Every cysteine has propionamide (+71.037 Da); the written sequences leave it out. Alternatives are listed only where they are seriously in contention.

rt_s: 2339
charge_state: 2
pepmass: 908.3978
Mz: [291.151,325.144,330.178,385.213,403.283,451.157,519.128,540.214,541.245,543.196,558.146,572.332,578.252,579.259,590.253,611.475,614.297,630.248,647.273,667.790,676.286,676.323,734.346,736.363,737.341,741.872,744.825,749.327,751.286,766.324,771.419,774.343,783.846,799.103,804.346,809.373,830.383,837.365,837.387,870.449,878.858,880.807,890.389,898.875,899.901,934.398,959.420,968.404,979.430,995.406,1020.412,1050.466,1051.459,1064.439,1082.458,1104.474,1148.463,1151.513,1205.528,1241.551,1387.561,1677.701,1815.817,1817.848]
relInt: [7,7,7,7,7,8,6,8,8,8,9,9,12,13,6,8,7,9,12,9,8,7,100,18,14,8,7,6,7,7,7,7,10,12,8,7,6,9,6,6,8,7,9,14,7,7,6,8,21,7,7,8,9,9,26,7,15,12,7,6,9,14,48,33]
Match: TDLTM[+15.9949]STAACPPSYDR 90%
Mods: oxidation on M5
Elemental formula: C74H118N20O29S2
Calculated mass: 1814.7815 Da
Precursor error: -0.2 ppm
Intensity explained: 32%
Bonds covered: 5 of 15
Species: Homo sapiens
Precursor neutral mass: 1814.781 Da
Residues whose order the peaks leave open: T1-M5, A9-C10, P11-R16
Marked peaks:
mz,ion
734.346,y(6)
979.430,y(8)
1050.466,y(9)
1151.513,y(10)
578.252,b(5)
766.324,b(7)
837.365,b(8)
1082.458,b(10)
647.273,b(6)-H2O
890.389,b(9)-H2O
1064.439,b(10)-H2O
809.373,a(8)

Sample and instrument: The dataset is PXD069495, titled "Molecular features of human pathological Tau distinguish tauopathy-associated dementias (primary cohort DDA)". Sample origin: Homo sapiens. Sample conditions: material: cerebral cortex; clinical group: chronic traumatic encephalopathy; extract: sarkosyl-insoluble fraction. The protease here was trypsin. The peptides were measured on timsTOF Pro.